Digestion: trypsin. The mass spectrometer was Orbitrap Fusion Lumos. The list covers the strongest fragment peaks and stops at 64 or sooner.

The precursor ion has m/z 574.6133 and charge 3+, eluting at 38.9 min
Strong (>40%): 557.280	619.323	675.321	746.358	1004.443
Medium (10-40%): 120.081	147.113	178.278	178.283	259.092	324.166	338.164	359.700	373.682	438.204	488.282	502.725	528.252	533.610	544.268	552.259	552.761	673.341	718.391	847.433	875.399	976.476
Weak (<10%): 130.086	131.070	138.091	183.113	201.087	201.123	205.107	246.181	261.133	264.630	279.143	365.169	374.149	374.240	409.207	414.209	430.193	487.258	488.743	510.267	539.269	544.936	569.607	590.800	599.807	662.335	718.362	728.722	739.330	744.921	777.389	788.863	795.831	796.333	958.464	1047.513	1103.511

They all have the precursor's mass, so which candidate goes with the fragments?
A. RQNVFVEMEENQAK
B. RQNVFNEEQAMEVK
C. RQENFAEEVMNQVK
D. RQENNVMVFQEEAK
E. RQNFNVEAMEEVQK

C, i.e. RQENFAEEVMNQVK.

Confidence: 99%
Peaks accounted for: Imm-F 120.081; y1-NH3 130.086; y1 147.113; AE internal 201.087; y2 246.181; EE internal 259.092; b4++ 264.630; b5++ 338.164; y6++ 359.700; b6-NH3++ 365.169; b6++ 373.682; MNQ internal 374.149; y3 374.240; b3 414.209; b7++ 438.204; y4 488.282; y8++ 488.743; b8++ 502.725; b4 528.252; b9++ 552.259; b9++ M+1 552.761; y5 619.323; b5 675.321; a6 718.362; y6 718.391; b6 746.358; y7 847.433; b7 875.399; y8-H2O 958.464; y8 976.476; b8 1004.443; y9 1047.513; b9 1103.511